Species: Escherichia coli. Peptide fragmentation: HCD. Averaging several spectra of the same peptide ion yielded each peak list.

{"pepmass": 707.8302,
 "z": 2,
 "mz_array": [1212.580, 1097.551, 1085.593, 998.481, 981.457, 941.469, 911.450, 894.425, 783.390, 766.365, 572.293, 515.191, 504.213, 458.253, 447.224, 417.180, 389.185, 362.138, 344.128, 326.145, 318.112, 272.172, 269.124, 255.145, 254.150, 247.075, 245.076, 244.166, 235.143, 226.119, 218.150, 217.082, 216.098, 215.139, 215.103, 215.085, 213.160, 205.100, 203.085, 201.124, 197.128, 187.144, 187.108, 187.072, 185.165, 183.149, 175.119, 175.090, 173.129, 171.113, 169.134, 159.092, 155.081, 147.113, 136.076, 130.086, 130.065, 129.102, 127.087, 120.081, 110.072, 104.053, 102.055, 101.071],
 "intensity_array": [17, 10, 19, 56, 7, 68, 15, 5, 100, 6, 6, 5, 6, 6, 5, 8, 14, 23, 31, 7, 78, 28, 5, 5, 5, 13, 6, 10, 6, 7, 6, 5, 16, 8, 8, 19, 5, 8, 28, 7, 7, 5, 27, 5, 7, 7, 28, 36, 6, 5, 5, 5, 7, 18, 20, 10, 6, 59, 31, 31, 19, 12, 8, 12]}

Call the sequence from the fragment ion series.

The neutral mass is 1413.646 Da for the 2+ precursor at m/z 707.8302.

Reading from the C-terminal end, the y series starts at water plus a proton (19.018):
y1 175.119: +156.101 = R
y2 272.172: +97.053 = P
y3 458.253: +186.081 = W
y4 572.293: +114.040 = N
y6 783.390: +211.097 = a mass that would fit N + P
y7 911.450: +128.060 = Q
y8 998.481: +87.031 = S
y9 1097.551: +99.070 = V
y10 1212.580: +115.029 = D
What is left from the last y ion to MH+: 202.07 = a mass that would fit A + M, or C + V, or D + S

With a proton (1.007) as the starting point, the b ladder from the N-terminus reads:
b2 203.085: +202.078 = a mass that would fit A + M, or C + V, or D + S, or T + T
b3 318.112: +115.027 = D
b4 417.180: +99.068 = V
b5 504.213: +87.033 = S

Sequence with mass gaps: <202.078>DVSQ<211.097>NWPR.

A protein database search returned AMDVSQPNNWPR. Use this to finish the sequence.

AM weighs 202.078, for the gap of 202.078.
PN weighs 211.096, for the gap of 211.097.
Peptide mass: 1413.646 Da (calculated).

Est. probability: 0.99
Marked peaks: 175.119 [y1], 272.172 [y2], 458.253 [y3], 572.293 [y4], 783.390 [y6], 911.450 [y7], 998.481 [y8], 1097.551 [y9], 1212.580 [y10], 203.085 [b2], 318.112 [b3], 417.180 [b4], 504.213 [b5], 255.145 [y2-NH3], 766.365 [y6-NH3], 894.425 [y7-NH3], 981.457 [y8-NH3], 175.090 [a2], 389.185 [a4], 187.108 [internal VS], 215.103 [internal DV], 216.098 [internal SQ], 226.119 [internal QP], 247.075 [internal MD], 326.145 [internal PNN], 101.071 [imm Q], 104.053 [imm M], 159.092 [imm W]